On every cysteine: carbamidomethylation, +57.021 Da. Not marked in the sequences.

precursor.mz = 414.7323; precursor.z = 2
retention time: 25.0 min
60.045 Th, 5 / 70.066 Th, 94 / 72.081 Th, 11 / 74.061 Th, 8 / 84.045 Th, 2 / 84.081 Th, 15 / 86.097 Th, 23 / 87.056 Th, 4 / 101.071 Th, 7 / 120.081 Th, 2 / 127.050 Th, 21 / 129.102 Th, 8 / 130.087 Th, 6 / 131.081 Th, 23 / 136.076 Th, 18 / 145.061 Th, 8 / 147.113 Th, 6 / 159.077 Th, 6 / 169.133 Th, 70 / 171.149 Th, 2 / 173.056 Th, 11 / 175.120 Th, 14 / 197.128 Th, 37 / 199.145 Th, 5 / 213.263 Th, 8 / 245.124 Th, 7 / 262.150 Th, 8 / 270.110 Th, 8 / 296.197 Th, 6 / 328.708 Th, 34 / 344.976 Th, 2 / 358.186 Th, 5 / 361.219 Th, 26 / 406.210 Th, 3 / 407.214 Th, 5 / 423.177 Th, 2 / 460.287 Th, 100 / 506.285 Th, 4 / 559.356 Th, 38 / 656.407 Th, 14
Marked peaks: 60.045 [imm. S], 70.066 [imm. P], 72.081 [imm. V], 145.061 [a2], 169.133 [internal PV-28], 171.149 [internal VV-28], 173.056 [b2], 175.120 [y1], 197.128 [internal PV], 199.145 [internal VV], 245.124 [y2-17], 262.150 [y2], 270.110 [b3], 296.197 [internal PVV], 328.708 [y6^2], 361.219 [y3], 460.287 [y4], 559.356 [y5], 656.407 [y6]
Best hit: GDPVVVSR, probability 99%
Modified residues: none; Molecular formula: C35H61N11O12; Calculated mass: 827.4501 Da; Error: -0.1 ppm; Matched intensity: 74%; Backbone bonds with an ion: 6 of 7; Measured neutral mass: 827.450 Da

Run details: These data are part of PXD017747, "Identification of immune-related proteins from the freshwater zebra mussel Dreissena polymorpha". Sample source (organism): Dreissena polymorpha. Proteolysis: trypsin. Measured on Q Exactive HF.